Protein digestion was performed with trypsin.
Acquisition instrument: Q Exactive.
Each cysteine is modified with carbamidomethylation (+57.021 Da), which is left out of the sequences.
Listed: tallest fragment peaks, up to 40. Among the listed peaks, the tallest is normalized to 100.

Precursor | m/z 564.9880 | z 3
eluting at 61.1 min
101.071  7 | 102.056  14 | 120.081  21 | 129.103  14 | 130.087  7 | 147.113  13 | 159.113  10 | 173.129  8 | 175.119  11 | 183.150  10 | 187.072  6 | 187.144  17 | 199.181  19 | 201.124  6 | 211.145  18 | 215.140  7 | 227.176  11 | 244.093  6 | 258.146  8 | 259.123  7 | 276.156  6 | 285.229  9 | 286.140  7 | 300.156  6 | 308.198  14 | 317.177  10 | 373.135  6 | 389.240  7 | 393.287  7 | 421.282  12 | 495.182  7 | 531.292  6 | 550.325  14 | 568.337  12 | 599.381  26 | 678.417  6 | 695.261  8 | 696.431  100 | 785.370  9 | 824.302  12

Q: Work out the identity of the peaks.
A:
101.071 imm Q
102.056 imm E
129.103 y1-H2O
130.087 y1-NH3
147.113 y1
183.150 int PL-CO
187.072 int EG
199.181 a2
211.145 int PL
227.176 b2
244.093 int DQ
258.146 y2-H2O
276.156 y2
300.156 int EGI
308.198 int PPL
373.135 int DQE
389.240 y3
421.282 int PPLI
550.325 int PPLIE
599.381 y5
678.417 y6-H2O
696.431 y6
785.370 b7

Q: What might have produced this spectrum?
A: LLDQEEGIVPPLIEK (99%)